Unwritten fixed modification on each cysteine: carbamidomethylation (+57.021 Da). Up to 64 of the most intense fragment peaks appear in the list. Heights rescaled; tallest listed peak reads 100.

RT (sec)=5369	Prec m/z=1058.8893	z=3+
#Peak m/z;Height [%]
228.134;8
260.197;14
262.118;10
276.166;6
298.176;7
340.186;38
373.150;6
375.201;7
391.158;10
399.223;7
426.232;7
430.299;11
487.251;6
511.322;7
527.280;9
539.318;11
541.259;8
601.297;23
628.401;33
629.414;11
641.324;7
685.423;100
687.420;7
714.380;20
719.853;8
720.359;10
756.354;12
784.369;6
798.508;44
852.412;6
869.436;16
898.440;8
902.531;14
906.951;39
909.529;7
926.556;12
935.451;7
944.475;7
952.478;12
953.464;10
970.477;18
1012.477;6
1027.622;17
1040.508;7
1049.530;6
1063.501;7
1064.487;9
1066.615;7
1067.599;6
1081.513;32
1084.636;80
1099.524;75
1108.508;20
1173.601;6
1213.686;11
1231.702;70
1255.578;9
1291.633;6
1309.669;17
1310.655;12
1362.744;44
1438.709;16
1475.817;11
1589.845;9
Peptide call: SPITQNDLTEPIEFNLMFGTQIGPTGLIK
Probability correct: 99%
Formula: C143H228N34O45S
Monoisotopic mass: 3173.6319 Da
Precursor mass error: +4.5 ppm
Share of listed intensity explained: 77%
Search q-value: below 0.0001
Protein: Glycine--tRNA ligase (100123216, A0A7M7GBT4)
Protein positions: 269-297
Species: Nasonia vitripennis
Observed mass: 3173.646 Da
Order taken from the database: S1-I3, P11-I12, F14-N15, P24-T25, G26-L27, I28-K29
Assignments:
y(2): 260.197
y(4): 430.299
y(6): 628.401
y(7): 685.423
y(8): 798.508
y(9): 926.556
y(10): 1027.622
y(11): 1084.636
y(12): 1231.702
y(13): 1362.744
y(14): 1475.817
b(3): 298.176
b(4): 399.223
b(5): 527.280
b(6): 641.324
b(7): 756.354
b(8): 869.436
b(9): 970.477
b(10): 1099.524
b(12): 1309.669
b(13): 1438.709
y(9)-NH3: 909.529
y(11)-H2O: 1066.615
y(11)-NH3: 1067.599
y(12)-H2O: 1213.686
b(8)-NH3: 852.412
b(9)-H2O: 952.478
b(9)-NH3: 953.464
b(10)-H2O: 1081.513
int(NL): 228.134
int(FN): 262.118
int(EPI): 340.186
int(EFN-H2O): 373.150
int(FNL): 375.201
int(EFN): 391.158
int(PIEF): 487.251
int(PIEFN): 601.297
int(PIEFNL): 714.380

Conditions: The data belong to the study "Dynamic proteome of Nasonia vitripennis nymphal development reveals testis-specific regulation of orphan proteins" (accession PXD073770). Taxon: Nasonia vitripennis. Cleaved with trypsin. The mass spectrometer was Q Exactive HF.